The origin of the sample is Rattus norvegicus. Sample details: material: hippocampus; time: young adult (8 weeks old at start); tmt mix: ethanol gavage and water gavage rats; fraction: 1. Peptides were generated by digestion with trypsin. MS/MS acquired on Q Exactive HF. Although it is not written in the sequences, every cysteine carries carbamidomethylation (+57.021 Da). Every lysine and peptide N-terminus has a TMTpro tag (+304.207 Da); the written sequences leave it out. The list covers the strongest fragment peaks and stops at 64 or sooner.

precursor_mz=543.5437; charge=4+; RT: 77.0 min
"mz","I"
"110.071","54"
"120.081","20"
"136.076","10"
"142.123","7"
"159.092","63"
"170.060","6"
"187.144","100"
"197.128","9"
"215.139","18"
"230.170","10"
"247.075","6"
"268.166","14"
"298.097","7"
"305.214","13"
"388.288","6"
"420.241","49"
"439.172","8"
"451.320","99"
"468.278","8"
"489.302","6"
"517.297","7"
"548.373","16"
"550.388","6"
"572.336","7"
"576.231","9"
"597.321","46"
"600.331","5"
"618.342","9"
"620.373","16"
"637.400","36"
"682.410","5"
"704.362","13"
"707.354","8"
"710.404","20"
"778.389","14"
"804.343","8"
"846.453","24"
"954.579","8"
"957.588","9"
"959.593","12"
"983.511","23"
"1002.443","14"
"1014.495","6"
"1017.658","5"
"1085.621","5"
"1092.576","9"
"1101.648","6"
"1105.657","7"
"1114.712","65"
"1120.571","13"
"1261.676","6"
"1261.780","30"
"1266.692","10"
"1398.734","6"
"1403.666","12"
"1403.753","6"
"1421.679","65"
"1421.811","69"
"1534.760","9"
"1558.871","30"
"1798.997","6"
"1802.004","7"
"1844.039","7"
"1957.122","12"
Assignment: DPTLDHHWDLWK (confidence 99%)
Mods: only the fixed ones
Share of listed intensity explained: 54%
Cleavages seen: 9 of 11
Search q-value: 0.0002
Organism: Rattus norvegicus
Observed mass: 2170.146 Da
Order not shown by the fragments: L4-D5, W8-D9
Fragment matches: imm H 110.071 | imm W 159.092 | internal TL-CO 187.144 | internal TL-H2O 197.128 | internal TL 215.139 | tag ion 305.214 | b1 420.241 | internal HWD 439.172 | y1 451.320 | a2 489.302 | b2 517.297 | internal DHHW 576.231 | b3-H2O 600.331 | b3 618.342 | y2-NH3 620.373 | y2 637.400 | b5 846.453 | b6 983.511 | a7 1092.576 | b7 1120.571 | b9-H2O 1403.666 | b9 1421.679 | b10 1534.760